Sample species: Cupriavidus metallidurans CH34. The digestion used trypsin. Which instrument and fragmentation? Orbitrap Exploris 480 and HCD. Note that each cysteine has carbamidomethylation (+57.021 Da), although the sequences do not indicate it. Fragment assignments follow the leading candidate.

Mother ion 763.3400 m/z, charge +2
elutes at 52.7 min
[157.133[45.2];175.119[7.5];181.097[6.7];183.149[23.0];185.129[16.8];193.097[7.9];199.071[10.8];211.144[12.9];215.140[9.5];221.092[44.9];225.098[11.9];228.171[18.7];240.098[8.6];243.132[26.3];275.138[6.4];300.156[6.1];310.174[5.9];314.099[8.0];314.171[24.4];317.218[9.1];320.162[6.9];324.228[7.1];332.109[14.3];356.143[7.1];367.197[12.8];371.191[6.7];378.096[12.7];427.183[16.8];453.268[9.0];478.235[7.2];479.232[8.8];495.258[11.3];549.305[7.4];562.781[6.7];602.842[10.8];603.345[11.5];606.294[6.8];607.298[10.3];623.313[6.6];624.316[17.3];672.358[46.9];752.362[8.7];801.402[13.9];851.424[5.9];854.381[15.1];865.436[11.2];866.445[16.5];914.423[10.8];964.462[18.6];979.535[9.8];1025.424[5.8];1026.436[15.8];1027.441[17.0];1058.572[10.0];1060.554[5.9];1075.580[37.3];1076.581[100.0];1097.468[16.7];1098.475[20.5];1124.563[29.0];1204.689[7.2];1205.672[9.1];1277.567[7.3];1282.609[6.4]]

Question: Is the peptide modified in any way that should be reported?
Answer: Yes, this peptide has oxidation on M5.

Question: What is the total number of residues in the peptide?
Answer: Number of residues: 13.

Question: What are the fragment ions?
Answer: y3 317.218 | y6 672.358 | y7 801.402 | y8 964.462 | b2 185.129 | b3 300.156 | y2-18 228.171 | a2 157.133

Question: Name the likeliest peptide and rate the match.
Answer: ALDDM[Oxidation]YEPEEAVK
Posterior probability: 99%
Close rivals: -
Another precursor seems to contribute: YGVKPILEQQGYK [z=2] - b2 221.092 | b3 320.162 | y3 367.197 | y4 495.258 | y5 623.313 | y6 752.362 | y9 1075.580